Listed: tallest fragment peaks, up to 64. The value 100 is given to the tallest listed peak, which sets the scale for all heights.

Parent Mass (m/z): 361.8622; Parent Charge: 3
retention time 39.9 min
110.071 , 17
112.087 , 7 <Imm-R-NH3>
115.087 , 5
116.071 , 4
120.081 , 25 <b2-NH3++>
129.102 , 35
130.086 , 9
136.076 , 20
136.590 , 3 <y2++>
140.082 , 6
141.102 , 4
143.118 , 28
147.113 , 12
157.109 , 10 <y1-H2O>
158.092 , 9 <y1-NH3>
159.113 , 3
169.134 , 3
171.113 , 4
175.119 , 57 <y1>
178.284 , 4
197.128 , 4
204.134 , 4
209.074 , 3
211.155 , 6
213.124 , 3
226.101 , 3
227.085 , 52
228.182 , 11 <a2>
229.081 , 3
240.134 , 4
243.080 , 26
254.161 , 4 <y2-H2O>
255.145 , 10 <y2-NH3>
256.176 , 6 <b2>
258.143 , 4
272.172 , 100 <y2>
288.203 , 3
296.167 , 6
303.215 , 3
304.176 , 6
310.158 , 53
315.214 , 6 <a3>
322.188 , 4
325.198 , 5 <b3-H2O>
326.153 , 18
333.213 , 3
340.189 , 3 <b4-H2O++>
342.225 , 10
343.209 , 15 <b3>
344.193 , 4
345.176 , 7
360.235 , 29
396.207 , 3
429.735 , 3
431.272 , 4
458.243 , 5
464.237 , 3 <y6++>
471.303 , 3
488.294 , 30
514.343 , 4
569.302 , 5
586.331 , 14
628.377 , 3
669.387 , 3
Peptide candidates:
- RVSK(+226.08)DPR	0.85
- anything else	0.15
Formula: C45H78N16O13S
Error: -0.7 ppm
Backbone bonds with an ion: 5 of 6
From protein: ESF1 homolog (Esf1, Q3V1V3)
Location: 15-21
Order not fixed by the main ion series: K4-D5

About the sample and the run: The sample derives from Mus musculus. Proximity labelling (BioID with BioSITe peptide enrichment) in mouse fibroblasts maps proteins at the nuclear lamina and lamin-associated domains (LADs). Cells expressing BirA-m6A-tracer with DD-Dam-LMNB1 were grown with or without shield-1 ligand, and compared with LAP2β-BioID and BirA-m6A-tracer-only controls. Nuclei isolated, lysed in urea, trypsin digested, biotinylated peptides enriched with anti-biotin antibody (BioSITe), C18 desalted; nanoLC-MS/MS on Orbitrap Fusion Lumos, 95 min gradient, HCD. Digestion: trypsin. Fragmentation type: HCD.